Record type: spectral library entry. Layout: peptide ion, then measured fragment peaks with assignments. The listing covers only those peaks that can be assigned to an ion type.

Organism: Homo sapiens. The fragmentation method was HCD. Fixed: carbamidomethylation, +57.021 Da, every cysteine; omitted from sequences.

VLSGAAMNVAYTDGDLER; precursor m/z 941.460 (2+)
175.1187	15	y1
185.1650	46	a2
216.0976	14	internal SGA
287.1353	10	y2-NH3
417.2484	45	y3
589.2949	90	y5
805.3710	18	y7
968.4343	25	y8
1039.4703	100	y9
1138.5341	41	y10
1252.5950	58	y11
1383.6116	18	y12
1454.6427	21	y13
P(correct): 0.99